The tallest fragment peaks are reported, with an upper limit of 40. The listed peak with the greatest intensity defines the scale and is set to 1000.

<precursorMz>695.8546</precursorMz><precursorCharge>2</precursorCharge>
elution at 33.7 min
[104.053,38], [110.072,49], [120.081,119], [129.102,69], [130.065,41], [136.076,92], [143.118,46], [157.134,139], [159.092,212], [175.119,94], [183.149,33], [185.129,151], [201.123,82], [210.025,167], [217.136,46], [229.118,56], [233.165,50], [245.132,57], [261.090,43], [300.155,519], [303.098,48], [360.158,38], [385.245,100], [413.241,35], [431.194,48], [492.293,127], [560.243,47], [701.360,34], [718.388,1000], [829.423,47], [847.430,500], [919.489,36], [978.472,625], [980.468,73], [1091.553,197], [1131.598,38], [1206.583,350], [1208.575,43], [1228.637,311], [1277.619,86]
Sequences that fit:
1. IADLMEPEGLFR (0.99)
Elemental formula: C62H99N15O19S; Calculated mass: 1389.6962 Da; Share of listed intensity explained: 77%; Bond coverage: 8 of 11; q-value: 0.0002; Source protein: Dolichyl-diphosphooligosaccharide--protein glycosyltransferase subunit 2 (ACA1_265460, L8H4E5); Species: Acanthamoeba castellanii; Observed mass: 1389.695 Da
Annotation:
104.05	Imm-M
120.08	Imm-F
157.13	a2
175.12	y1
185.13	b2
201.12	int DL-CO
217.14	int LM-CO
229.12	int DL
245.13	int LM
261.09	int ME
300.16	b3
360.16	int DLM
385.25	a4
413.24	b4
431.19	int ADLM
492.29	y4
701.36	y6-NH3
718.39	y6
829.42	y7-H2O
847.43	y7
978.47	y8
1091.55	y9
1206.58	y10
1277.62	y11

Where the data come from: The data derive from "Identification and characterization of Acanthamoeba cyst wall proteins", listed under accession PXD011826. The sample comes from Acanthamoeba castellanii str. Neff. Sample details: strain: Neff; material: purified mature cyst walls. The digestion used trypsin.